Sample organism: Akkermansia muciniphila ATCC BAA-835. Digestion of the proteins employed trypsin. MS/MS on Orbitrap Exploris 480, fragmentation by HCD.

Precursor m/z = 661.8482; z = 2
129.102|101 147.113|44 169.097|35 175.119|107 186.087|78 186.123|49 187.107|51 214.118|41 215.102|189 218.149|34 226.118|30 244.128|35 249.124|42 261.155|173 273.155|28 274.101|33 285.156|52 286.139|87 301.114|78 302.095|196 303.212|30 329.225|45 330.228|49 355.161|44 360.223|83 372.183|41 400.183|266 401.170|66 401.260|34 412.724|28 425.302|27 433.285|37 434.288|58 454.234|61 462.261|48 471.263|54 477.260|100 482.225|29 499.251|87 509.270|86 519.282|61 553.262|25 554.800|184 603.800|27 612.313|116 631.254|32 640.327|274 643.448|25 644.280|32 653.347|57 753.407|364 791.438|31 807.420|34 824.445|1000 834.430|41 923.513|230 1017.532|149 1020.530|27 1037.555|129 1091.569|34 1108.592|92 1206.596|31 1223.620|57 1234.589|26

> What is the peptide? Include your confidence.
1) VDANVALYC[+71.0371]KR (90%)

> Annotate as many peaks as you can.
175.12 y1, 303.21 y2, 477.26 y3, 640.33 y4, 753.41 y5, 824.45 y6, 412.72 y6++, 923.51 y7, 462.26 y7++, 1037.56 y8, 519.28 y8++, 1108.59 y9, 554.80 y9++, 1223.62 y10, 612.31 y10++, 215.10 b2, 286.14 b3, 400.18 b4, 499.25 b5, 807.42 y6-NH3, 1020.53 y8-NH3, 1091.57 y9-NH3, 1206.60 y10-NH3, 603.80 y10-NH3++, 482.23 b5-NH3, 553.26 b6-NH3, 187.11 a2, 186.09 int AN, 186.12 int NV-CO, 214.12 int NV, 285.16 int ANV, 301.11 int DAN

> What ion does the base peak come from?
At m/z 824.445 the ion is y6, which denotes the last 6 residues (ALYCKR), charge 1+.